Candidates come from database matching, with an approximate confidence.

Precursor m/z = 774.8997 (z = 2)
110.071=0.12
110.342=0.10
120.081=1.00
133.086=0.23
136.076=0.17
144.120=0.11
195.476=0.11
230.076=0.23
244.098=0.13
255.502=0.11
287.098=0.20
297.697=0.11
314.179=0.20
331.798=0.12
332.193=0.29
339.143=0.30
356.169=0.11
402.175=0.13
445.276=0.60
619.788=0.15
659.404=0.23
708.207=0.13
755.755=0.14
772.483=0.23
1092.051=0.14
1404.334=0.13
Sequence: DNGFEDVITIIQGK 0.90
Mods: none | Elemental formula: C68H109N17O24 | Calculated monoisotopic mass: 1547.7831 Da | Share of listed intensity explained: 54% | Organism: Trypanosoma brucei | Neutral mass: 1547.785 Da
Ion assignments: y3 = 332.19, y4 = 445.28, y6 = 659.40, y7 = 772.48, b2 = 230.08, b3 = 287.10, y3-H2O = 314.18, immonium F = 120.08

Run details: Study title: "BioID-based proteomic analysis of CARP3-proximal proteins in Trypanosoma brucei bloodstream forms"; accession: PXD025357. The sample was obtained from Trypanosoma brucei. Recorded for this sample: material: cells; time: bloodstream form. Proteolytic enzyme: trypsin. MS instrument: Q Exactive. Where isotope peaks gave a fragment's charge, it was converted to its singly charged m/z.